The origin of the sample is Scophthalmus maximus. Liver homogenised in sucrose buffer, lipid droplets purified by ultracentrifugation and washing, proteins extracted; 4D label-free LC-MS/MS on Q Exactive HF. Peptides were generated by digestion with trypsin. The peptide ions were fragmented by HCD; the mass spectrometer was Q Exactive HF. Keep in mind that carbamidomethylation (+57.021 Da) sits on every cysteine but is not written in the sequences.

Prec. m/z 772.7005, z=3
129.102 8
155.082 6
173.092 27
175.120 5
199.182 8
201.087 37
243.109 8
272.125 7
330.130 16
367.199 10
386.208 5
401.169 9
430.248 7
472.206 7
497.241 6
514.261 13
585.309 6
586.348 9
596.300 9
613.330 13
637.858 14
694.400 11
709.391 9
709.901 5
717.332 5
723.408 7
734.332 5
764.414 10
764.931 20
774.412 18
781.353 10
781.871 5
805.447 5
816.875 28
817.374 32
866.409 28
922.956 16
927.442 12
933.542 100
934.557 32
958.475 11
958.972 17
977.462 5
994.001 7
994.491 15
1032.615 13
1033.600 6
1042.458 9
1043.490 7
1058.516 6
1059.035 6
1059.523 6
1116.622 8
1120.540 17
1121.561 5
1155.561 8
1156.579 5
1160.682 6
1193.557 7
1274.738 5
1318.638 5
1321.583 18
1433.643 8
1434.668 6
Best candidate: AEEAALVAQDYLN[Deamidated]GQHTHGYK
How sure: secure, 98%
Not ruled out: -
Precursor error: -0.9 ppm
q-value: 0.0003
Measured neutral mass: 2315.080 Da
Peaks accounted for:
129.102 8 y1-H2O
155.082 6 n/a
173.092 27 a2
175.120 5 n/a
199.182 8 n/a
201.087 37 b2
243.109 8 n/a
272.125 7 internal EAA
330.130 16 b3
367.199 10 y3
386.208 5 n/a
401.169 9 b4
430.248 7 n/a
472.206 7 b5
497.241 6 n/a
514.261 13 n/a
585.309 6 n/a
586.348 9 n/a
596.300 9 n/a
613.330 13 n/a
637.858 14 n/a
694.400 11 n/a
709.391 9 n/a
709.901 5 n/a
717.332 5 y12++
723.408 7 n/a
734.332 5 n/a
764.414 10 n/a
764.931 20 n/a
774.412 18 n/a
781.353 10 y13++
781.871 5 n/a
805.447 5 n/a
816.875 28 y14++
817.374 32 y14++ isotope
866.409 28 y15++
922.956 16 y16++
927.442 12 y8
933.542 100 n/a
934.557 32 n/a
958.475 11 y17++
958.972 17 y17++ isotope
977.462 5 n/a
994.001 7 y18++
994.491 15 n/a
1032.615 13 n/a
1033.600 6 n/a
1042.458 9 y9
1043.490 7 n/a
1058.516 6 y19++
1059.035 6 n/a
1059.523 6 n/a
1116.622 8 n/a
1120.540 17 n/a
1121.561 5 n/a
1155.561 8 y10
1156.579 5 n/a
1160.682 6 n/a
1193.557 7 n/a
1274.738 5 n/a
1318.638 5 y11
1321.583 18 n/a
1433.643 8 y12
1434.668 6 n/a